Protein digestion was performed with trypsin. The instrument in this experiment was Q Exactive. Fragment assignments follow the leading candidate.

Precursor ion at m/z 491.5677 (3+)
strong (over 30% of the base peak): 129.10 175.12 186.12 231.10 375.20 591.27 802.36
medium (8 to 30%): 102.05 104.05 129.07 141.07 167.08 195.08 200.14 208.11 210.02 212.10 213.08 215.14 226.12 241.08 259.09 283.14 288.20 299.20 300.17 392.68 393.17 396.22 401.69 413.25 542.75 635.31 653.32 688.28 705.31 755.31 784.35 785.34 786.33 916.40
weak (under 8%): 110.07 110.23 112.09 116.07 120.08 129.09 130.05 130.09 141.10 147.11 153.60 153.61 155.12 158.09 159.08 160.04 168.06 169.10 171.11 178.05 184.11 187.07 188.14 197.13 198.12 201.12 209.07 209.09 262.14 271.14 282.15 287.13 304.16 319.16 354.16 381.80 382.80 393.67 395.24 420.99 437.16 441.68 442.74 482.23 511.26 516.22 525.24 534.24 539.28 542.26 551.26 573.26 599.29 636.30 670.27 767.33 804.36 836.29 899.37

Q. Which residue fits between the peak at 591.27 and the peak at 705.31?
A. The spacing comes out at 114.04. That corresponds to asparagine (N), residue mass 114.04.

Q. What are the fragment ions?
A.
ion	m/z
y1 +R	175.12
y2 +E	304.16
y3 +A	375.20
y5 +TD	591.27
y6 +N	705.31
y7 +P	802.36
y7++	401.69
y8 +N	916.40
y10++ +GK	551.26
b2 +EE	259.09
y1-NH3	158.09
y2-NH3	287.13
y5-H2O	573.26
y6-NH3	688.28
y7-H2O	784.35
y7-NH3	785.34
y7-H2O++	392.68
y7-NH3++	393.17
y8-NH3	899.37
y10-H2O++	542.26
y10-NH3++	542.75
y11-NH3++	599.29
b2-H2O	241.08
b3-H2O	354.16
b5-H2O	539.28
b6-H2O	653.32
a1	102.05
a2	231.10
int. DA-CO	159.08
int. LG	171.11
int. NP-CO	184.11
int. GK	186.12
int. DA	187.07
int. NP	212.10
int. LGK	299.20
int. GKN	300.17
int. LGKN	413.25
R-NH3 immonium	112.09

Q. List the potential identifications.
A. EELGKNPNTDAER
Estimated probability: 99%

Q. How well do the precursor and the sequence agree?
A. The deviation from the calculated m/z of 491.5707 is -6.1 ppm.